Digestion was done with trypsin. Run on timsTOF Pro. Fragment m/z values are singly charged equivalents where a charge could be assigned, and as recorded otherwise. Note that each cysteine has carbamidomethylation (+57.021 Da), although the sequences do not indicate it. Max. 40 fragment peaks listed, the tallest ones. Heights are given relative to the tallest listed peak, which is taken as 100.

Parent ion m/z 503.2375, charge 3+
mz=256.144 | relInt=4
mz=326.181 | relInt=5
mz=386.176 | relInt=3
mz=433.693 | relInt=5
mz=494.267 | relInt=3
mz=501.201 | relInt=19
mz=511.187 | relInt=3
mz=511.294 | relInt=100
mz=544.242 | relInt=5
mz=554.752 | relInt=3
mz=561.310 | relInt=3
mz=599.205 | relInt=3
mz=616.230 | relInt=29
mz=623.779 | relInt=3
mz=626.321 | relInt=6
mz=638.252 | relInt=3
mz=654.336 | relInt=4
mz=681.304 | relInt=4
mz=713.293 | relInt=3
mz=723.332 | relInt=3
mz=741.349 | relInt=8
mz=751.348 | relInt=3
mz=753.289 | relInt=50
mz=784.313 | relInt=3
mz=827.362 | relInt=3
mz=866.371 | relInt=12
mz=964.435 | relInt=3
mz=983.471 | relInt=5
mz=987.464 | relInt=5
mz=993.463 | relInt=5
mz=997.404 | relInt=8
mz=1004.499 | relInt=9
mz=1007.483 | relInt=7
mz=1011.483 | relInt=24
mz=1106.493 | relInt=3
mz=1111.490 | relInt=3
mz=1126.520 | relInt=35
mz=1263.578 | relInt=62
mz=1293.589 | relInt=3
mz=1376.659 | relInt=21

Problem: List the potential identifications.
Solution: MLHDNRDDPAAPR
Conf.: high
Other candidates: none close

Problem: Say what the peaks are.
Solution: {"326.181": "y_3-NH3", "386.176": "int(DNR)", "494.267": "y_5-NH3", "501.201": "int(DNRD)", "511.294": "y_5", "554.752": "y_10-H2O++", "623.779": "y_11-NH3++", "626.321": "y_6", "723.332": "y_7-H2O", "741.349": "y_7", "997.404": "b_8", "1011.483": "y_9", "1126.520": "y_10", "1263.578": "y_11", "1376.659": "y_12"}

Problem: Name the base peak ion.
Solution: m/z 511.294 corresponds to y_5, i.e. the last 5 residues (PAAPR), charge 1+.

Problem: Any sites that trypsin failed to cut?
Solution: 1 (after R6).

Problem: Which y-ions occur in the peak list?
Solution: y5, y6, y7, y9, y10, y11 and y12.

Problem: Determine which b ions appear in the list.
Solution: b8.